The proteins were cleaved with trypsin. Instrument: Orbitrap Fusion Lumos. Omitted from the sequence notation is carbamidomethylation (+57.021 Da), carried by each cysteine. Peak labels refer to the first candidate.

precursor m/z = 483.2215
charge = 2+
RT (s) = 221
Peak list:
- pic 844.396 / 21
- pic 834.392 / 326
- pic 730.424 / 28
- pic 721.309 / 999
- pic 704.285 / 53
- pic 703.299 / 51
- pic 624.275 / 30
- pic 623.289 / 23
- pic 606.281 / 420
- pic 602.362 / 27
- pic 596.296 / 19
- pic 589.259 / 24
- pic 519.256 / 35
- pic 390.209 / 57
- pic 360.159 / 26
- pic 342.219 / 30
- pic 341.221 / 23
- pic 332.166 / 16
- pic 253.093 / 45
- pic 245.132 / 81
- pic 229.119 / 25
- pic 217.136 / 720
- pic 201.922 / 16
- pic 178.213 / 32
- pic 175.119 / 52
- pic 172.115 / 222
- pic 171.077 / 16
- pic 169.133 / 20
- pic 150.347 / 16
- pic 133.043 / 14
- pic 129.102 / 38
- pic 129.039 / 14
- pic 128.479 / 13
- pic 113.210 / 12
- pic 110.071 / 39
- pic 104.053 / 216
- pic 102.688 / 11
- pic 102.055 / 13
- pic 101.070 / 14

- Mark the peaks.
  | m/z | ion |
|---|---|
| 175.119 | y1 +R |
| 390.209 | y3 +NT |
| 519.256 | y4 +E |
| 606.281 | y5 +S |
| 721.309 | y6 +D |
| 834.392 | y7 +L |
| 245.132 | b2 +ML |
| 360.159 | b3 +D |
| 589.259 | y5-NH3 |
| 703.299 | y6-H2O |
| 704.285 | y6-NH3 |
| 217.136 | a2 |
| 332.166 | a3 |
| 229.119 | LD internal |
| 102.055 | Imm-E |
| 104.053 | Imm-M |

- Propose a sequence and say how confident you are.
  MLDSENTR
Match probability: 99%

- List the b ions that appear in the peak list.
  b2 and b3.

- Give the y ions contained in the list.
  y1, y3, y4, y5, y6 and y7.

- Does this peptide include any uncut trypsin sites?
  None were missed.